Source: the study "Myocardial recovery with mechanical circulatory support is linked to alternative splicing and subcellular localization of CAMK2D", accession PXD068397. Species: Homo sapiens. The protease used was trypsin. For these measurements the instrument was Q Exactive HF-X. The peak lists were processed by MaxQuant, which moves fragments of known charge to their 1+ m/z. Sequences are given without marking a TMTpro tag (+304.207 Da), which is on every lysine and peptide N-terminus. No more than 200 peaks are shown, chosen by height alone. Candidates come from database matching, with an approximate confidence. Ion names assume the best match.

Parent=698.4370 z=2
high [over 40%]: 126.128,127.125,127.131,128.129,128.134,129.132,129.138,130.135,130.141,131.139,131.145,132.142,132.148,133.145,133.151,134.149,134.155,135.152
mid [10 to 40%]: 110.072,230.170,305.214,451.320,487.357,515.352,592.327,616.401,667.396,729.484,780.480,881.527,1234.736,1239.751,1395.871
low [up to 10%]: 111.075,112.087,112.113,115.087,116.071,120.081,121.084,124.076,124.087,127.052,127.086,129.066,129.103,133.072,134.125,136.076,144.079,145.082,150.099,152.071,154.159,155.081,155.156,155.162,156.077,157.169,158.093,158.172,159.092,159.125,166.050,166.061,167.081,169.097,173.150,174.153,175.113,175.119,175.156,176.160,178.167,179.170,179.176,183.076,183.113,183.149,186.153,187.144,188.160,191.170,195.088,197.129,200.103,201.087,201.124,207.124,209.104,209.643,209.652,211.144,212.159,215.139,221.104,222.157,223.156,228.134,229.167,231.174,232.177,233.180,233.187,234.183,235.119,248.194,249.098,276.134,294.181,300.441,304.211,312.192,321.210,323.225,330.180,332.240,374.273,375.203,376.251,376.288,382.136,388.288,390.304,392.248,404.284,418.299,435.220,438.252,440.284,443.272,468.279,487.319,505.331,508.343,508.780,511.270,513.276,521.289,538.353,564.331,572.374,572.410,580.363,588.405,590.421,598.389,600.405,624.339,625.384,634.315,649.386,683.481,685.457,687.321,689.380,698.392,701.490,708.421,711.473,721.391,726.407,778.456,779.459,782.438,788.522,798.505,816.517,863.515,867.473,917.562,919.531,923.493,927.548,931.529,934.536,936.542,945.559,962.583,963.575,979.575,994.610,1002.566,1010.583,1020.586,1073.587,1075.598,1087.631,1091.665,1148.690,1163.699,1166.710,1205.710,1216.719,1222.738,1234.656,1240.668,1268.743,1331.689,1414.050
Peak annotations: 451.320: y(1) | 580.363: y(2) | 667.396: y(3) | 780.480: y(4) | 881.527: y(5) | 994.610: y(6) | 515.352: b(2) | 616.401: b(3) | 729.484: b(4) | 816.517: b(5) | 945.559: b(6) | 649.386: y(3)-H2O | 863.515: y(5)-H2O | 598.389: b(3)-H2O | 711.473: b(4)-H2O | 798.505: b(5)-H2O | 927.548: b(6)-H2O | 374.273: a(1) | 487.357: a(2) | 588.405: a(3) | 701.490: a(4) | 788.522: a(5) | 917.562: a(6) | 1395.871: p | 305.214: whole tag | 126.128: reporter | 127.125: reporter | 127.131: reporter | 128.129: reporter | 128.134: reporter | 129.132: reporter | 129.138: reporter | 130.135: reporter | 130.141: reporter | 131.139: reporter | 131.145: reporter | 132.142: reporter | 132.148: reporter | 133.145: reporter | 133.151: reporter | 134.149: reporter | 134.155: reporter | 135.152: reporter
Sequence: PLTLSEK
Posterior probability: 0.90
Modifications: only the fixed ones; Molecular formula: C51[13C]14H112N10[15N]4O18; Calculated mass: 1394.8630 Da; Precursor error: -2.6 ppm; Cleavages seen: 6 of 6